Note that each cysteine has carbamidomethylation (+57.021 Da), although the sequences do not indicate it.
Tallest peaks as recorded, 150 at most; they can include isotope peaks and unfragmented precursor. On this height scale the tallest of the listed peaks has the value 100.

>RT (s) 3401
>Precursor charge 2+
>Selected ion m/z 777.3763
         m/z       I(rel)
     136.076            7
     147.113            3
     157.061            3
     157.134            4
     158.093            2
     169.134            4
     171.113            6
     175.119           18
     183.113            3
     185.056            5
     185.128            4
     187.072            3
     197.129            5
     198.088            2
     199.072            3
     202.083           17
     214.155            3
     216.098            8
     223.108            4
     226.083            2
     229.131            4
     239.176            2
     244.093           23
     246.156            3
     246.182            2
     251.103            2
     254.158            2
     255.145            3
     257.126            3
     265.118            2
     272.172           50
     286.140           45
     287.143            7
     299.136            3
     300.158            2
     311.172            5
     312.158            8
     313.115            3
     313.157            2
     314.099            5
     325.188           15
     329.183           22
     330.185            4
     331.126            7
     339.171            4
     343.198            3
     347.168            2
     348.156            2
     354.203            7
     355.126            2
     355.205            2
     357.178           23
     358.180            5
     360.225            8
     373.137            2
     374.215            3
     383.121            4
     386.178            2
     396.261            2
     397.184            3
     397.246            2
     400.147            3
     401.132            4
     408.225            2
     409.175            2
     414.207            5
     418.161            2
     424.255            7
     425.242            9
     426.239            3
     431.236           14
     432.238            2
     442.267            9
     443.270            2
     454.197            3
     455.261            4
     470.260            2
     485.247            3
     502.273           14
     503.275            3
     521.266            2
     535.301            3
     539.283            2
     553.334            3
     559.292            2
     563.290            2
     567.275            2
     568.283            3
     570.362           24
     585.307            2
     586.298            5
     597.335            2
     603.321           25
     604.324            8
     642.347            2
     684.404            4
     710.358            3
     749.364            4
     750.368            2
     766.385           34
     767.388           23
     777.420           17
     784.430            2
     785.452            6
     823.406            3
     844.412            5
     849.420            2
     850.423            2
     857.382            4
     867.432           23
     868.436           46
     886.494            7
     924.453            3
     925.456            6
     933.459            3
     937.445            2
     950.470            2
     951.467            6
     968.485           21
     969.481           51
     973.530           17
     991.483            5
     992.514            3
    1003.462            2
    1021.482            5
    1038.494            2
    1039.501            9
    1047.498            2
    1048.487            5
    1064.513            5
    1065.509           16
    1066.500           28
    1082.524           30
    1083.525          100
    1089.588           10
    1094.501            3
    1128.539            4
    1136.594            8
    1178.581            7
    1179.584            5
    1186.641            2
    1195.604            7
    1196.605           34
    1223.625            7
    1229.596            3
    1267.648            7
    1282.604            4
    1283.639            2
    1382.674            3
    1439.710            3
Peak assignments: y1 = 147.11, y2 = 246.18, y3 = 360.23, y5 = 570.36, y6 = 684.40, y7 = 785.45, y8 = 886.49, y9 = 973.53, y10 = 1136.59, y11 = 1223.63, b2 = 202.08, b3 = 331.13, b4 = 418.16, y3-NH3 = 343.20, y5-NH3 = 553.33, b2-NH3 = 185.06, b3-H2O = 313.12, b3-NH3 = 314.10, b4-H2O = 400.15, b4-NH3 = 401.13, immonium Y = 136.08
Putative peptide: SNESYSTTNPLNVK
P(correct): 0.99
Mods: none; Theoretical neutral mass: 1552.7369 Da; Precursor mass error: +0.7 ppm; Intensity explained: 12%; Bonds covered: 11 of 13; Precursor neutral mass: 1552.738 Da; Order taken from the database: S1-N2, P10-L11

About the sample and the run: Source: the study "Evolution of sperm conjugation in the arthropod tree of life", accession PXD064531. Conditions of this sample: organism: Cuerna striata; material: spermatostyles (pooled from several males); extract: SDS-PAGE gel slice, in-gel tryptic digest; fraction: gel slice 2. Proteins were subjected to digestion with trypsin. MS used: Orbitrap Fusion Lumos.